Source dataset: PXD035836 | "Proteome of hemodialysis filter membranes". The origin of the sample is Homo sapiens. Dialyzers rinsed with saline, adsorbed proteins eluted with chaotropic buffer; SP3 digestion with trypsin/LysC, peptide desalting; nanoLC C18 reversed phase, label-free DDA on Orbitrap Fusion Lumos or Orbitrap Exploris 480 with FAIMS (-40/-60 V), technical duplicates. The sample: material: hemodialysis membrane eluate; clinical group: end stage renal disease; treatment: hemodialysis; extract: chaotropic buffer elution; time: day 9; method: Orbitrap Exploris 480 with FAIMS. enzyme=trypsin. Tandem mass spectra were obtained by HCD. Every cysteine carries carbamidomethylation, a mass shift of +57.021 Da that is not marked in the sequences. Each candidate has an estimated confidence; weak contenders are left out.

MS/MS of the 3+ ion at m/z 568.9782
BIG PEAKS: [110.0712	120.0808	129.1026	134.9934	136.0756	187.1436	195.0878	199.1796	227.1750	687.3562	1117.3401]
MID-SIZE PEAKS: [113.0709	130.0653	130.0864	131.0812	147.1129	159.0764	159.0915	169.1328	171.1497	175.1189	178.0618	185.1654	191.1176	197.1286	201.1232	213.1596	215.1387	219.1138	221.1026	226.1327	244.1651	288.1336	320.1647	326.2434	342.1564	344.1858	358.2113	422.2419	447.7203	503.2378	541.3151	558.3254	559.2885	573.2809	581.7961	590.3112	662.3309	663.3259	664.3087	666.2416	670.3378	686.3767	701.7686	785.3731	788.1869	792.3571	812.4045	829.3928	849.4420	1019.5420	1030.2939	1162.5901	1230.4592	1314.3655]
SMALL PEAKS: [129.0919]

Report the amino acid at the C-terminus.
K (lysine).

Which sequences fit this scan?
1. ITLATGEGLYQSINPK [0.99]

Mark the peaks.
136.0756,imm Y
187.1436,a2
129.1026,y1-H2O
147.1129,y1
849.4420,y7
558.3254,y5
686.3767,b7
130.0864,y1-NH3
215.1387,b2
244.1651,y2
197.1286,b2-H2O
1019.5420,b10
358.2113,y3

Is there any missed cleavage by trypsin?
There are none.

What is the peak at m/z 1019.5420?
m/z 1019.5420: b10, the first 10 residues (ITLATGEGLY), charge 1+.